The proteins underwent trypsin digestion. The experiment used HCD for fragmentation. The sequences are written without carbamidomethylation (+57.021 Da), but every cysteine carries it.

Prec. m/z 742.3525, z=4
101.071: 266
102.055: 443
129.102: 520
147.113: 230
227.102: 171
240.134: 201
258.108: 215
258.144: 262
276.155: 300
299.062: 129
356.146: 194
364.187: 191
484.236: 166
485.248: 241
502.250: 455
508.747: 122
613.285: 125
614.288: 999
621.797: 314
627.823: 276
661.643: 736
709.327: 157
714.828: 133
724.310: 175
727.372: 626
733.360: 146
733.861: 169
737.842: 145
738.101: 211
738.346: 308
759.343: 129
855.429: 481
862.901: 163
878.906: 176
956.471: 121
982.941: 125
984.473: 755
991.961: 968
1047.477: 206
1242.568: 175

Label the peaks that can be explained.
147.113 is y1; 276.155 is y2; 502.250 is y4; 759.343 is y6; 508.747 is y8++; 621.797 is y10++; 878.906 is y14++; 991.961 is y16++; 661.643 is y16+++; 485.248 is b4; 614.288 is b5; 727.372 is b6; 364.187 is b6++; 855.429 is b7; 984.473 is b8; 862.901 is b14++; 129.102 is y1-H2O; 258.144 is y2-H2O; 484.236 is y4-H2O; 613.285 is y5-H2O; 1047.477 is y17-H2O++; 956.471 is a8; 737.842 is precursor-H2O++++; 738.101 is precursor-NH3++++; 227.102 is internal EP; 258.108 is internal QE; 356.146 is internal EPE; 101.071 is imm(Q); 102.055 is imm(E); 738.346 is precursor-NH3++++ iso1

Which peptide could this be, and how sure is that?
1) RQEAELQEPEEKQEPEEKQEPEEK	99%

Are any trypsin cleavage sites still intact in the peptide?
missed=3; after R1, K12 and K18.